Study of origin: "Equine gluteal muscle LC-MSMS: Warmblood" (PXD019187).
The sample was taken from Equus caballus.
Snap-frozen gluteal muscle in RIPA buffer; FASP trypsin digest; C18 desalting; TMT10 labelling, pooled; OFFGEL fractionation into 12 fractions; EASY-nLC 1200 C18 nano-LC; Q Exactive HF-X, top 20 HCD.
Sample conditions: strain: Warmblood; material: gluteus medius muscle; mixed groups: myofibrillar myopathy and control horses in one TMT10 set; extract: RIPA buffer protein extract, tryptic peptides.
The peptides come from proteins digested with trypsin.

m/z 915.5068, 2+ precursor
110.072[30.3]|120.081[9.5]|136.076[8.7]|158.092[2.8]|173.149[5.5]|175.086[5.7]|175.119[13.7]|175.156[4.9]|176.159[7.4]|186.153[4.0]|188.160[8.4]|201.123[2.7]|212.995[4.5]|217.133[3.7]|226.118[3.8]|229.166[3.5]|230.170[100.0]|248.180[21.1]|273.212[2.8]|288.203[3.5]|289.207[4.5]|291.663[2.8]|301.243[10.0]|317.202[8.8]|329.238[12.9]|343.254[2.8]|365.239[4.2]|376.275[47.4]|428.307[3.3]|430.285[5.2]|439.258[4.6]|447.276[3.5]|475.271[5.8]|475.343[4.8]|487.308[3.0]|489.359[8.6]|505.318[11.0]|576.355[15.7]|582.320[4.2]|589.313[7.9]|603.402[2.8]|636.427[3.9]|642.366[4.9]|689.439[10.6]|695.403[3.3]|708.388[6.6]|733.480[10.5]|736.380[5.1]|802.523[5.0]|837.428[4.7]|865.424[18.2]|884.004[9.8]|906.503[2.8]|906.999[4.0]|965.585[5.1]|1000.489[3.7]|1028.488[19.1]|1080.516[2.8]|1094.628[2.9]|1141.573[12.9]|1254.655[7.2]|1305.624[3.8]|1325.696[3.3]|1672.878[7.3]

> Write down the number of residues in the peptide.
It has 12 residues.

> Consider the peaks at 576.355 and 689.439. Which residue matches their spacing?
The separation is 113.084, consistent with leucine or isoleucine (L/I) at residue mass 113.084.

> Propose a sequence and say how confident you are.
1. (tmt)-SGTNFEYIIAEK(tmt) (fairly confident)

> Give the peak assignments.
120.081 F immonium
136.076 Y immonium
230.170 cleaved tag
289.207 a1
317.202 b1
376.275 y1
447.276 a3
475.271 b3
487.308 y2-H2O
505.318 y2
576.355 y3
589.313 b4
689.439 y4
708.388 a5
736.380 b5
802.523 y5
837.428 a6
865.424 b6
906.503 prec-H2O++
906.999 prec-NH3++
965.585 y6
1000.489 a7
1028.488 b7
1094.628 y7
1141.573 b8
1254.655 b9
1325.696 b10

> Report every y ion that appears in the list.
y1, y2, y3, y4, y5, y6 and y7.

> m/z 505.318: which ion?
The signal at m/z 505.318 is annotated y2: the last 2 residues (EK), charge 1+.

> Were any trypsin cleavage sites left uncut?
It has none.

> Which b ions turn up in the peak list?
b1, b3, b4, b5, b6, b7, b8, b9 and b10.